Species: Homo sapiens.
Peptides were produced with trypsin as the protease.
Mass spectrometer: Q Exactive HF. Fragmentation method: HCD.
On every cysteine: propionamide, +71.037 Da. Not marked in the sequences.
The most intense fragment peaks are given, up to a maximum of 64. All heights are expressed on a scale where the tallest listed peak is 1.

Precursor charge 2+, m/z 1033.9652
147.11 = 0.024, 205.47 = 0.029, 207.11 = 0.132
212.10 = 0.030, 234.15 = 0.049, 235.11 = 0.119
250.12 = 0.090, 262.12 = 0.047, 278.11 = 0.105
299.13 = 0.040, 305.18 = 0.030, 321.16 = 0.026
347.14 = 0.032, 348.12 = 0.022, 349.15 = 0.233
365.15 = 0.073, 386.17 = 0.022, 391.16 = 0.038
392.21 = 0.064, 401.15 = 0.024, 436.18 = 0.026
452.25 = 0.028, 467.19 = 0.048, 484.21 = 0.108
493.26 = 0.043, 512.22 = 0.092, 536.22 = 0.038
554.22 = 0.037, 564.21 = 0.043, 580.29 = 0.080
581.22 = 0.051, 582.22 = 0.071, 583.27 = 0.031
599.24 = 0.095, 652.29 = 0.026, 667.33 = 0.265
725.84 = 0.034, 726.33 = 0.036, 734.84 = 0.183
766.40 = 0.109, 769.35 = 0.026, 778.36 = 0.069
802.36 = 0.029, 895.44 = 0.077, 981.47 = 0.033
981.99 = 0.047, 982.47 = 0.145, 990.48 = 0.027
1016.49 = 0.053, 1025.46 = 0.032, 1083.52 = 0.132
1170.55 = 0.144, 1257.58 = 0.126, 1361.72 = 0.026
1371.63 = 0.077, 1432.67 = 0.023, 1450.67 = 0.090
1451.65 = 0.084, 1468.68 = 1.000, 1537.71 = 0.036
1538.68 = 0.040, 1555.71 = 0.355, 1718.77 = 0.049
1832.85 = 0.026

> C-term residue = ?
K (lysine).

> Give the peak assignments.
147.11 y1 | 207.11 a2 | 212.10 internal-PN | 234.15 y2 | 235.11 b2 | 250.12 internal-NY-CO | 262.12 internal-FN | 278.11 internal-NY | 299.13 internal-SPN | 305.18 y3 | 321.16 a3 | 347.14 internal-NYS-H2O | 349.15 b3 | 365.15 internal-NYS | 386.17 internal-SPNS | 392.21 y4 | 493.26 y5 | 512.22 b4 | 580.29 y6 | 582.22 b5-NH3 | 599.24 b5 | 667.33 y7 | 725.84 y15-H2O++ | 726.33 y15-NH3++ | 734.84 y15++ | 766.40 y8 | 769.35 y16-H2O++ | 778.36 y16++ | 895.44 y9 | 982.47 y10 | 1083.52 y11 | 1170.55 y12 | 1257.58 y13 | 1371.63 y14 | 1450.67 y15-H2O | 1451.65 y15-NH3 | 1468.68 y15 | 1537.71 y16-H2O | 1538.68 y16-NH3 | 1555.71 y16 | 1718.77 y17

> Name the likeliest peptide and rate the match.
SFNYSPNSSTSEVSSTSASK (near certain, 99%)

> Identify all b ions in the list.
b2, b3, b4 and b5.

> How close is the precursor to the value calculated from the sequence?
The calculated m/z comes out at 1033.9611, for an error of +4.0 ppm.

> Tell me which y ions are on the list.
y1, y2, y3, y4, y5, y6, y7, y8, y9, y10, y11, y12, y13, y14, y15, y16 and y17.

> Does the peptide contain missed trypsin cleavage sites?
None were missed.